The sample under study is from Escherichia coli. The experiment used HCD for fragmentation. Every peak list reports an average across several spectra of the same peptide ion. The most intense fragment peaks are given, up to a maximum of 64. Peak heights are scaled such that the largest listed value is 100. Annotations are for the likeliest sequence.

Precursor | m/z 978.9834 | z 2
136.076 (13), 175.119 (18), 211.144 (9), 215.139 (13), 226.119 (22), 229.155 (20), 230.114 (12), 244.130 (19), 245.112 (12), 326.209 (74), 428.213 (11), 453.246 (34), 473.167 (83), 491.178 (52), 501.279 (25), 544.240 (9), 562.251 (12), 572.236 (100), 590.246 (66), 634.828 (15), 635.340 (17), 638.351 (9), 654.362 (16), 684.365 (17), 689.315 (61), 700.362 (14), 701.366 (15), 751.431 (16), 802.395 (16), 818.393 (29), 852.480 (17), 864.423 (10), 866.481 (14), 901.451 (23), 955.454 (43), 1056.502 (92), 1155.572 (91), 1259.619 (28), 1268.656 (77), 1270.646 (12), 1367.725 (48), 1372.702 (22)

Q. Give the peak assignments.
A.
m/z 175.119: y1
m/z 818.393: y7
m/z 955.454: y8
m/z 1056.502: y9
m/z 1155.572: y10
m/z 1268.656: y11
m/z 634.828: y11^2+
m/z 1367.725: y12
m/z 684.365: y12^2+
m/z 491.178: b4
m/z 590.246: b5
m/z 689.315: b6
m/z 802.395: b7
m/z 473.167: b4-H2O
m/z 572.236: b5-H2O
m/z 562.251: a5
m/z 136.076: Y immonium
m/z 635.340: y11^2+ M+1

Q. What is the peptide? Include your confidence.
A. Q[Gln->pyro-Glu]DYTVVIVTHNMQQAAR
Estimated confidence: very strong
Close rivals: nothing close

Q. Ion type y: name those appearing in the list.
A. y1, y7, y8, y9, y10, y11 and y12.

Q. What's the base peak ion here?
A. m/z 572.236: b5-H2O, the first 5 residues (QDYTV), charge 1+ after loss of water.

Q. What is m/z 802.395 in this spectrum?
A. The peak at m/z 802.395 is the ion b7, which here means the first 7 residues (QDYTVVI), charge 1+.

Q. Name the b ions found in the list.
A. b4, b5, b6 and b7.